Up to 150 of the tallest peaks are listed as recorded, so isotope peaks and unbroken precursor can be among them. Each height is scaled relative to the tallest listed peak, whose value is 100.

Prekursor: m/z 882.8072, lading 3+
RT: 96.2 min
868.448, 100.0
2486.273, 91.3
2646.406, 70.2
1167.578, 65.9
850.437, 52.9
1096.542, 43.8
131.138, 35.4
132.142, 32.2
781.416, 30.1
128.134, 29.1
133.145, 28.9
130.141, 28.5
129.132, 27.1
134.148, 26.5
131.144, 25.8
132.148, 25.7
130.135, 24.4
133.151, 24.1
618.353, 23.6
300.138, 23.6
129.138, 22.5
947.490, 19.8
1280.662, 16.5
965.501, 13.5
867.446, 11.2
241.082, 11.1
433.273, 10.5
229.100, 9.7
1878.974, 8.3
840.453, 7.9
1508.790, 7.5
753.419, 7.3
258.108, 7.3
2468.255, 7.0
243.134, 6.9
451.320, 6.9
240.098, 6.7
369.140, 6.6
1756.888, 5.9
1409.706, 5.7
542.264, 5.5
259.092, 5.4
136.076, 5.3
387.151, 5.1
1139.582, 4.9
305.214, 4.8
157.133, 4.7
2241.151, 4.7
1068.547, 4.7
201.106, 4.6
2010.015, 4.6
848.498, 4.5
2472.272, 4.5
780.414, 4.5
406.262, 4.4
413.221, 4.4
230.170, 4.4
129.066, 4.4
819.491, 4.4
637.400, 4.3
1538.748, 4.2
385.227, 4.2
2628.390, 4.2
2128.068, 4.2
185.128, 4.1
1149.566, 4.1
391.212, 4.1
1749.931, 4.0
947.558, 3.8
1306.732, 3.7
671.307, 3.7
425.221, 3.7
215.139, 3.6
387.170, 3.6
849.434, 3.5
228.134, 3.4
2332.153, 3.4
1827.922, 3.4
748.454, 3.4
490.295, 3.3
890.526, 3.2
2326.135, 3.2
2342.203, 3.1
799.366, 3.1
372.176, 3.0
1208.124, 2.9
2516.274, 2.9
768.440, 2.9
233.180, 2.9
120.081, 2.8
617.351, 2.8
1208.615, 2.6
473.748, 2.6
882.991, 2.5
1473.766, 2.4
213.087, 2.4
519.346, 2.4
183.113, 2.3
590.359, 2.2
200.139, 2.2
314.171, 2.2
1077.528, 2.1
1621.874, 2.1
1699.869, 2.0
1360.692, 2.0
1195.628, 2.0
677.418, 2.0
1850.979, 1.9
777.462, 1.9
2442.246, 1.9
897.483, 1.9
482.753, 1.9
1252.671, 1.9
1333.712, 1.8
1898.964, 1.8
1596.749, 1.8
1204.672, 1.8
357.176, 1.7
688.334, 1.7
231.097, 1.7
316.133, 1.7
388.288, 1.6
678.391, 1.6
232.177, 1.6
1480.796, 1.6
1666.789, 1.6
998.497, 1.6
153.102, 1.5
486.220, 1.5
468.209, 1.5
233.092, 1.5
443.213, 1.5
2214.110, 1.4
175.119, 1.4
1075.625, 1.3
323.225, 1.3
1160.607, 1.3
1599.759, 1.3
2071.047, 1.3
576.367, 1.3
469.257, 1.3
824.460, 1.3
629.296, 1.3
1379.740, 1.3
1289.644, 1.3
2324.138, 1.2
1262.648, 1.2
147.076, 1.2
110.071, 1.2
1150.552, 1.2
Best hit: [TMTpro]-TLGTAAAGPELAELQEMWK[TMTpro] with a sodium ion in place of a proton (+21.982 Da) (unlocalised) 90%
Protein: Spectrin beta chain, non-erythrocytic 2 (Sptbn2, Q9QWN8)
Location: 1553-1571
Species: Rattus norvegicus
Observed mass: 2645.400 Da
Assigned peaks:
- 451.32: y1
- 637.40: y2
- 768.44: y3
- 897.48: y4
- 1289.64: y7
- 1360.69: y8
- 1473.77: y9
- 1699.87: y11
- 850.44: y11++
- 1756.89: y12
- 1827.92: y13
- 1898.96: y14
- 2071.05: y16
- 2128.07: y17
- 2241.15: y18
- 406.26: b1
- 519.35: b2
- 576.37: b3
- 677.42: b4
- 748.45: b5
- 819.49: b6
- 890.53: b7
- 1508.79: b13
- 1621.87: b14
- 1749.93: b15
- 1878.97: b16
- 2010.02: b17
- 1480.80: a13
- 1850.98: a16
- 2646.41: prec
- 305.21: cleaved tag
- 128.13: reporter ion
- 129.13: reporter ion
- 129.14: reporter ion
- 130.14: reporter ion
- 130.14: reporter ion
- 131.14: reporter ion
- 131.14: reporter ion
- 132.14: reporter ion
- 132.15: reporter ion
- 133.15: reporter ion
- 133.15: reporter ion
- 134.15: reporter ion

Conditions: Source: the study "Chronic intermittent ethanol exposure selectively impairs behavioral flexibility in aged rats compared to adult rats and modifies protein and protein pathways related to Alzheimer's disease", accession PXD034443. The sample was obtained from Rattus norvegicus. Experimental condition: material: hippocampus; time: aged (70 weeks old at start); tmt mix: ethanol gavage and water gavage rats; fraction: 2. Proteolytic enzyme: trypsin. The mass spectrometer was Q Exactive HF.